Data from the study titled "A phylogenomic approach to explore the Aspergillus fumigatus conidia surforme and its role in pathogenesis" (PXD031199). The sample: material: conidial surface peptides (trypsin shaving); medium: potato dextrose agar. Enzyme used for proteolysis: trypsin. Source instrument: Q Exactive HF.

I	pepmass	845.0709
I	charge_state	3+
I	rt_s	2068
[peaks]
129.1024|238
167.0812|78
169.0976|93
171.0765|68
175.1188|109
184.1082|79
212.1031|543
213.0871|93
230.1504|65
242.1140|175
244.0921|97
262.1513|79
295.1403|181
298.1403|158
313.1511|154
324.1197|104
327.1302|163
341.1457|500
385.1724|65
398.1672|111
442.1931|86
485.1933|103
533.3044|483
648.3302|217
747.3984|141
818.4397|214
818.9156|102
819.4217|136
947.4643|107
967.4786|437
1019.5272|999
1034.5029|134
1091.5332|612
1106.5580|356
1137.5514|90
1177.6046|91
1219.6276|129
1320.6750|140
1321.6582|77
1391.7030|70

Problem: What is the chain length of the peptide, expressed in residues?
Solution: 26 residues in total.

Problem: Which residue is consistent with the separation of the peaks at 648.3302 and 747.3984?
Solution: The distance between the peaks is 99.0682, which fits the residue mass of valine (V), 99.0684.

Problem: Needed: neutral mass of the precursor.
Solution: The calculation (m/z − 1.00728) × 3 returns 2532.191 Da.

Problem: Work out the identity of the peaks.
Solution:
m/z 175.1188: y1+
m/z 533.3044: y5+
m/z 648.3302: y6+
m/z 747.3984: y7+
m/z 818.4397: y8+
m/z 1034.5029: y10+
m/z 1091.5332: y11+
m/z 1219.6276: y12+
m/z 1320.6750: y13+
m/z 1391.7030: y14+
m/z 818.9156: y17++
m/z 967.4786: y20++
m/z 1137.5514: y23++
m/z 242.1140: b3-H2O+
m/z 169.0976: internal PA
m/z 184.1082: internal PN-CO
m/z 212.1031: internal PN
m/z 230.1504: internal TK
m/z 244.0921: internal NE
m/z 295.1403: internal TPN-H2O
m/z 298.1403: internal EPA
m/z 313.1511: internal TPN
m/z 341.1457: internal PNE
m/z 385.1724: internal PAES
m/z 442.1931: internal TPNE
m/z 819.4217: y17++ 13C

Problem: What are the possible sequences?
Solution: ASTPNEPAESGTATKGSEAVDSTLGR
Match confidence: high, 99%
Close rivals: n/a

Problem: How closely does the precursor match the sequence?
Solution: -1.2 ppm, based on a calculated m/z of 845.0719.

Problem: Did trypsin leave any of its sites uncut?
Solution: missed=1; after K15.

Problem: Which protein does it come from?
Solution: Uncharacterized protein (ALT_0100, A0AAN4PAF7, Aspergillus lentulus), residues 312 to 337 (not unique: other genes encoding it, 2).